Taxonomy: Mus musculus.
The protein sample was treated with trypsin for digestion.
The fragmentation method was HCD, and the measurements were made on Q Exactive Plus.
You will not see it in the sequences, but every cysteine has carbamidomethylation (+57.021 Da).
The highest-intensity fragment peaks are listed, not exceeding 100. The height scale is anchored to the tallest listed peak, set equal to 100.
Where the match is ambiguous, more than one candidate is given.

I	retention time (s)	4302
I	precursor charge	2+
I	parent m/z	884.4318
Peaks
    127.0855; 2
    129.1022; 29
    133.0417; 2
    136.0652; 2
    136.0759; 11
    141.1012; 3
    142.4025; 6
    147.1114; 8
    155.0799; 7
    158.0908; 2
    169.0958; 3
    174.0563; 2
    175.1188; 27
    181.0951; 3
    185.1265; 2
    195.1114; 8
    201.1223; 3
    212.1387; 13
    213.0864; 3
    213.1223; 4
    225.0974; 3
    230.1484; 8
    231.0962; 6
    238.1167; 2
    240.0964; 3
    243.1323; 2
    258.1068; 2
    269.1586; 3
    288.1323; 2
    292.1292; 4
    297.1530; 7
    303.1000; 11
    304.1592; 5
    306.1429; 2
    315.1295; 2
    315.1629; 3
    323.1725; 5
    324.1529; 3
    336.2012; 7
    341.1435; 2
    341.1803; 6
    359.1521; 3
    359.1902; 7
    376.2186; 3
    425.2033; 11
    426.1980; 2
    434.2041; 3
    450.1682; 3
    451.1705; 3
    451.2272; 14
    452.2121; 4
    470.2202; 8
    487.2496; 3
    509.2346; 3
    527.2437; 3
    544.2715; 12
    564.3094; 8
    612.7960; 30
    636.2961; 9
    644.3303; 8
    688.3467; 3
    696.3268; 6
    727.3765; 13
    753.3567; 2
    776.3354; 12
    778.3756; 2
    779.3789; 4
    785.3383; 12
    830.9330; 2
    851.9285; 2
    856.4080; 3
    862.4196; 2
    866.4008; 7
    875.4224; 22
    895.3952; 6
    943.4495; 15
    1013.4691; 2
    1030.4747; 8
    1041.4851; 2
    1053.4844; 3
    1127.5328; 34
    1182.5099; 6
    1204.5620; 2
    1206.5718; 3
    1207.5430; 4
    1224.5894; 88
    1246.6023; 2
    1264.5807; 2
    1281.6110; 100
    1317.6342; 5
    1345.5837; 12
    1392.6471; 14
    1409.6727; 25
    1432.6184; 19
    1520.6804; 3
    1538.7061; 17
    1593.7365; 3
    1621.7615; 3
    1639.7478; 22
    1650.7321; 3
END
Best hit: KTEQGPPSSEYIFER
Probability: 99%
Chemical formula: C78H118N20O27 | Precursor error: +0.9 ppm | Bonds covered: 14 of 14 | From protein: Ornithine aminotransferase, mitochondrial (Oat, P29758) | Location: 32-46 | Organism: Mus musculus | Residues the ladder does not order: none
Interpreted peaks:
1281.6110,y11
1224.5894,y10
1127.5328,y9
612.7960,y10(2+)
175.1188,y1
1409.6727,y12
1639.7478,y14
875.4224,precursor-H2O(2+)
1538.7061,y13
943.4495,y7
451.2272,y3
1392.6471,y12-NH3
727.3765,y5
212.1387,b2-H2O
544.2715,b5
136.0759,imm. Y
230.1484,b2
195.1114,int. PP
470.2202,b4-NH3
564.3094,y4
1030.4747,y8
359.1902,b3
155.0799,int. GP
341.1803,b3-H2O
696.3268,y12-H2O(2+)
231.0962,int. TE
1317.6342,b12
304.1592,y2
1207.5430,y10-NH3
213.1223,b2-NH3
527.2437,b5-NH3
1520.6804,y13-H2O
434.2041,y3-NH3
240.0964,int. EQ-H2O
856.4080,y6
213.0864,int. TE-H2O
1621.7615,y14-H2O
487.2496,b4
1206.5718,y10-H2O
359.1521,int. TEQ
1593.7365,b14
258.1068,int. EQ
1264.5807,y11-NH3
1041.4851,b10
1204.5620,b11
341.1435,int. TEQ-H2O
127.0855,int. GP-CO
158.0908,y1-NH3
1013.4691,y8-NH3
315.1295,int. EQG